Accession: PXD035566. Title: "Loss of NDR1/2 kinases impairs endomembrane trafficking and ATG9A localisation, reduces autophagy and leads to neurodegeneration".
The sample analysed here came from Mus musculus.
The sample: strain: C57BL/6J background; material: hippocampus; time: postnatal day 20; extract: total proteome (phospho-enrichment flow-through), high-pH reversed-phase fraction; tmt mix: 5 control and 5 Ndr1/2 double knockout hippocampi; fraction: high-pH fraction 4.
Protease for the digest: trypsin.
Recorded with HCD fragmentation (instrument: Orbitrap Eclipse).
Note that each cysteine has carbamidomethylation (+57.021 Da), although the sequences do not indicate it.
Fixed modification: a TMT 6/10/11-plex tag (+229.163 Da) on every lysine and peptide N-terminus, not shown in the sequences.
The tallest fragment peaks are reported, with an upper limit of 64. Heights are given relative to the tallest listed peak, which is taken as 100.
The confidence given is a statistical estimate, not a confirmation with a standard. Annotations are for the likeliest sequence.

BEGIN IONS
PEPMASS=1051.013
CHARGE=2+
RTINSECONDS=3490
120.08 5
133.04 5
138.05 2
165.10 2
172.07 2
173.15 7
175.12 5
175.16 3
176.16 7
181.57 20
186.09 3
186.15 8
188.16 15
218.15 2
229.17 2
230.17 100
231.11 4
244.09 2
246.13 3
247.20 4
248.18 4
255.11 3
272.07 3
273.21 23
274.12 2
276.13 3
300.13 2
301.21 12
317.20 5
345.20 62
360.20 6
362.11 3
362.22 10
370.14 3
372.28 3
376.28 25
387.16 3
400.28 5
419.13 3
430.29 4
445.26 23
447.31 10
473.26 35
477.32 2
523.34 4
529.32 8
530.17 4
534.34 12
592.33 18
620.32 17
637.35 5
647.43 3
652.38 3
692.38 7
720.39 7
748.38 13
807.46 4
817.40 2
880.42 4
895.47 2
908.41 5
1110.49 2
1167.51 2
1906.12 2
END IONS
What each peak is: y1 +K (376.28) | y2 +A (447.31) | y3 +S (534.34) | y4 +L (647.43) | y5 +C (807.46) | b1 +D (345.20) | b2 +Q (473.26) | b3 +F (620.32) | b4 +Q (748.38) | b5 +C (908.41) | y2-17 (430.29) | a1 (317.20) | a2 (445.26) | a3 (592.33) | a4 (720.39) | a5 (880.42) | int NG (172.07) | int GQ (186.09) | int CL-28 (246.13) | int CL (274.12) | int QF (276.13) | int NGQ (300.13) | int CSN (362.11) | int SNGQ (387.16) | int CSNG (419.13) | imm. F (120.08) | imm. C(cam) (133.04) | whole tag (230.17)
Interpretation: DQFQCSNGQCLSAK (firm, 99%)
Modified residues: only the fixed ones
Elemental formula: C81[13C]8H143N23[15N]2O29S2
Share of listed intensity explained: 66%
Taxon: Mus musculus
Neutral mass: 2100.011 Da
Stretches of unproven order: S6-Q9